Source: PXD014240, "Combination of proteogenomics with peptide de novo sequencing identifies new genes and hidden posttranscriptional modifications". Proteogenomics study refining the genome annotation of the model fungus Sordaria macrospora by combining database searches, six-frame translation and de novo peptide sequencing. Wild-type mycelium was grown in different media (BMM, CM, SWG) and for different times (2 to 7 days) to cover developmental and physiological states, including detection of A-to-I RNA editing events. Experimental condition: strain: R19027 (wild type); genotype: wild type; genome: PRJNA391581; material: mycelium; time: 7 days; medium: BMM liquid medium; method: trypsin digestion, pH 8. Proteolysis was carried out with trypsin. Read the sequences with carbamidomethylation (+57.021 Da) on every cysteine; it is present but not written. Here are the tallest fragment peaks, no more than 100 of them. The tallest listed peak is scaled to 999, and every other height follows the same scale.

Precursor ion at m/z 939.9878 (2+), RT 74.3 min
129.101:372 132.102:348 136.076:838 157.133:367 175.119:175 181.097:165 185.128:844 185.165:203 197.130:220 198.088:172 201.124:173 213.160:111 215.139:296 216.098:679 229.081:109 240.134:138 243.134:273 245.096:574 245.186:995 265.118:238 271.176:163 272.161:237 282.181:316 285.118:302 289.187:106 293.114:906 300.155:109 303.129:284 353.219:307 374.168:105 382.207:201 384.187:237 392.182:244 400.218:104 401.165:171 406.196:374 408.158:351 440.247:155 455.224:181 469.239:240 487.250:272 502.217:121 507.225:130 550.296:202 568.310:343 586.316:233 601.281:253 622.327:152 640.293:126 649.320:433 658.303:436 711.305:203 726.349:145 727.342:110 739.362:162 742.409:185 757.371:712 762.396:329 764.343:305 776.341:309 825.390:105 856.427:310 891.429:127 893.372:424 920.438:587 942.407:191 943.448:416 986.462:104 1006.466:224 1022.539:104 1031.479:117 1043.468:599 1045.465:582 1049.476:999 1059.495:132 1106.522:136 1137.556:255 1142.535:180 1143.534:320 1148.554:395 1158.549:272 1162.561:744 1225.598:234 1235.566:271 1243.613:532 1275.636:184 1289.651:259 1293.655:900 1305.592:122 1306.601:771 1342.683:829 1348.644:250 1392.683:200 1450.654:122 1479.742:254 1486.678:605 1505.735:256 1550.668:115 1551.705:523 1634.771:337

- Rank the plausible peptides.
  LASQSVGVDEKEVYELL - very high, 99%

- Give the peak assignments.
  245.186,y2
1293.655,y11
185.128,b2
136.076,Y immonium
1342.683,b13
1243.613,b12
406.196,int. YEL
157.133,a2
132.102,y1
568.310,b6-H2O
1634.771,b15
285.118,int. SQS-H2O
303.129,int. SQS
487.250,b5
1505.735,b14
1137.556,y9
1479.742,y13
392.182,int. EVY
469.239,b5-H2O
272.161,b3
1225.598,b12-H2O
586.316,b6
382.207,b4-H2O
742.409,b8
1275.636,y11-H2O
401.165,int. GVDE
374.168,int. ASQS
1022.539,y8
400.218,b4

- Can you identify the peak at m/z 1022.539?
  The peak at m/z 1022.539 is y8: the last 8 residues (EKEVYELL), charge 1+.

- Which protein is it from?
  Thioredoxin-like fold domain-containing protein (SMACR_05813, A0A8S8ZGF2), residues 135 to 151.

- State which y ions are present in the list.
  y1, y2, y8, y9, y11 and y13.

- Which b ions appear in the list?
  b2, b3, b4, b5, b6, b8, b12, b13, b14 and b15.